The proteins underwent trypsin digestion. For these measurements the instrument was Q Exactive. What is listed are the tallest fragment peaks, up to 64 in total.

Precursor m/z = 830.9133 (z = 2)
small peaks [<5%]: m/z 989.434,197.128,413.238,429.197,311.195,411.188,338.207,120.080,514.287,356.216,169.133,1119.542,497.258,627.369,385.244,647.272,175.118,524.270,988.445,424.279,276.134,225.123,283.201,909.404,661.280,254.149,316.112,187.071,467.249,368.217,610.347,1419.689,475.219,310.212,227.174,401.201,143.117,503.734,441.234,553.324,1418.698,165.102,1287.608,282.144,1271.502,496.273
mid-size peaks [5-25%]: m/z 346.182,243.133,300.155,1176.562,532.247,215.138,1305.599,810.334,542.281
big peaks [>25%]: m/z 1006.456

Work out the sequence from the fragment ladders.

The 2+ precursor ion, m/z 830.9133, has neutral mass 1659.812 Da.

For the y series, read from the C-terminus and start from water plus a proton (19.018):
y1 175.118: +156.100 = R
y3 346.182: +171.064 = maybe G + N; order not shown
y 532.247: +186.065 = maybe W, or A + D, or E + G; order not shown
y 647.272: +115.025 = D
y 810.334: +163.062 = Y
y 909.404: +99.070 = V
y 1006.456: +97.052 = P
y 1119.542: +113.086 = L/I
y 1176.562: +57.020 = G
y 1305.599: +129.037 = E
y 1418.698: +113.099 = L/I
Intact peptide (MH+) less the final y ion: 242.12 = maybe E + L/I, or K + N, or N + Q; order not shown

Start at 1.007 (a proton) and follow the b series from the N-terminus:
b2 243.133: +242.126 = maybe E + L/I, or K + N; order not shown
b3 356.216: +113.083 = L/I
b 542.281: +186.065 = maybe W, or A + D, or E + G; order not shown

Reading, N- to C-terminus: [242.126 Da]LEGLPVYD[186.065 Da][171.064 Da]R (unresolved stretches are given as masses). L stands for leucine or isoleucine, which have the same mass.

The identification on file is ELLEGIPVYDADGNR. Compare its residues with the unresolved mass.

242.126 = EL (calculated 242.127)
186.065 = AD (calculated 186.064)
171.064 = GN (calculated 171.064)
The peptide's calculated mass is 1659.810 Da.

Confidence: 0.99
Marked peaks:
| m/z | ion |
|---|---|
| 1006.456 | y9+ |
| 346.182 | y3+ |
| 243.133 | b2+ |
| 300.155 | int. LEG |
| 1176.562 | y11+ |
| 532.247 | y5+ |
| 215.138 | a2+ |
| 1305.599 | y12+ |
| 810.334 | y7+ |
| 542.281 | b5+ |
| 989.434 | y9-NH3+ |
| 197.128 | int. PV |
| 413.238 | int. LLEG |
| 338.207 | b3-H2O+ |
| 514.287 | a5+ |
| 356.216 | b3+ |
| 169.133 | int. PV-CO |
| 1119.542 | y10+ |
| 647.272 | y6+ |
| 175.118 | y1+ |
| 524.270 | b5-H2O+ |
| 988.445 | y9-H2O+ |
| 225.123 | b2-H2O+ |
| 909.404 | y8+ |
| 661.280 | int. PVYDAD |
| 187.071 | int. EG |
| 467.249 | b4-H2O+ |
| 475.219 | int. PVYD |
| 310.212 | int. IPV |
| 227.174 | int. LL |
| 503.734 | y9++ |
| 1418.698 | y13+ |
| 282.144 | int. LEG-H2O |